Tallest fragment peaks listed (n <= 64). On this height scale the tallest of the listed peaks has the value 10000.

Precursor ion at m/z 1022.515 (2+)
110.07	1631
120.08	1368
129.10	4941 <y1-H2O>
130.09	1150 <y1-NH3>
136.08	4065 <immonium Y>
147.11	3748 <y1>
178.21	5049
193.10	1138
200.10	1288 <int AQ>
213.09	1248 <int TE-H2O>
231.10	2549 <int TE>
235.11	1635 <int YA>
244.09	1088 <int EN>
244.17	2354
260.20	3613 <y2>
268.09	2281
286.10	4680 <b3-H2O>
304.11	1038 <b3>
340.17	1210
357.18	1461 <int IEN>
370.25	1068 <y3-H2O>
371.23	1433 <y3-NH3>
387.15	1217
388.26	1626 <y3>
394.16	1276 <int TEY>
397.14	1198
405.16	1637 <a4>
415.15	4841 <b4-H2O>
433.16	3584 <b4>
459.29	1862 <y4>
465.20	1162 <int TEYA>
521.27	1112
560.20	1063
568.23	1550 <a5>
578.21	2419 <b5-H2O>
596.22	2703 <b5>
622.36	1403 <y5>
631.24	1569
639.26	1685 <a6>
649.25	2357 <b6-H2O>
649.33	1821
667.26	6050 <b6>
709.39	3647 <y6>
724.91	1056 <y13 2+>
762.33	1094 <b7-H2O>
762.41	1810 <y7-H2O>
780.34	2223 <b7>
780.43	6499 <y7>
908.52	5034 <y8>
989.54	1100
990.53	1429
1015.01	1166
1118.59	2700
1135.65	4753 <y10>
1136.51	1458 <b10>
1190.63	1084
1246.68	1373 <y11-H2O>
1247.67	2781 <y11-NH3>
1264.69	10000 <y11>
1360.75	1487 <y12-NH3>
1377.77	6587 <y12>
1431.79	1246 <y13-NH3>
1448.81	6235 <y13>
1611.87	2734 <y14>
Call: N[+0.9840]STEYAIENLKASYAQIK, probability 0.99
Modifications: deamidation on N1
Molecular formula: C90H142N22O32
Calculated mass: 2043.0161 Da
Explained intensity: 81%
Bonds covered: 14 of 17
Residues whose order the peaks leave open: N1-T3, N9-L10

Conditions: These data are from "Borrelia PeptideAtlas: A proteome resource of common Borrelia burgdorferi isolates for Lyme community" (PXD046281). This one is from Borreliella burgdorferi. Experimental condition: run type: fraction series; strain: B31-5A4; extract: total proteome, high pH reversed-phase fractionation; fraction: fraction 5.